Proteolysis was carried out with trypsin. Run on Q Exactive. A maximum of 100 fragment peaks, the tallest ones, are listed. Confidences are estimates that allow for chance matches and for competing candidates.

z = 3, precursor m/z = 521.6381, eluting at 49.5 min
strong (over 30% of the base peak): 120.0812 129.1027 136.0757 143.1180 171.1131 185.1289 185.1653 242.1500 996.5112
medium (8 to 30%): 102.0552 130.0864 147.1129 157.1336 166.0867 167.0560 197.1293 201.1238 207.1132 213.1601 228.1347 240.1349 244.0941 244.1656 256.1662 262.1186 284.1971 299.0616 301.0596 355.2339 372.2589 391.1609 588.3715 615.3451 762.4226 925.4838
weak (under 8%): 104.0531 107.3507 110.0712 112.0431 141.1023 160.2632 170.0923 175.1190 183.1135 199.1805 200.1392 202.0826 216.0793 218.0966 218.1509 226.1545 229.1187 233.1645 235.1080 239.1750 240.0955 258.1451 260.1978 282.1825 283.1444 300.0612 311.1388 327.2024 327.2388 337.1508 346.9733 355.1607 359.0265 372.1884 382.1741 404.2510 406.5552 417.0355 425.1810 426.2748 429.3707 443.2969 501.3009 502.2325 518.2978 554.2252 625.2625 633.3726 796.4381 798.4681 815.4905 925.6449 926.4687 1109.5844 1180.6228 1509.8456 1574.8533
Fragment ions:
147.1129,y1
244.1656,y2
372.2589,y3
501.3009,y4
615.3451,y5
762.4226,y6
925.4838,y7
996.5112,y8
1109.5844,y9
1180.6228,y10
213.1601,b2
284.1971,b3
129.1027,y1-H2O
130.0864,y1-NH3
226.1545,y2-H2O
355.2339,y3-NH3
242.1500,y4-H2O 2+
185.1653,a2
143.1180,internal AV-CO
157.1336,internal IA-CO
171.1131,internal AV
185.1289,internal IA
207.1132,internal AY-CO
235.1080,internal AY
240.1349,internal EK-H2O
244.0941,internal NE
256.1662,internal ALA
258.1451,internal EK
262.1186,internal FN
283.1444,internal YF-CO
311.1388,internal YF
372.1884,internal NEK
382.1741,internal AYF
391.1609,internal FNE
425.1810,internal YFN
554.2252,internal YFNE
102.0552,E immonium
120.0812,F immonium
136.0757,Y immonium
Candidate: VIAVALAYFNEKPK
Reliability: very high, 99%
Elemental formula: C75H119N17O19
Precursor error: +3.6 ppm
Share of listed intensity explained: 77%
Bonds covered: 12 of 13
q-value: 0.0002
Protein match: DUF4105 domain-containing protein (TPHV1_310011, A0A0B7GXR2)
Location: 140-153
Precursor neutral mass: 1561.892 Da
Order taken from the database: V1-I2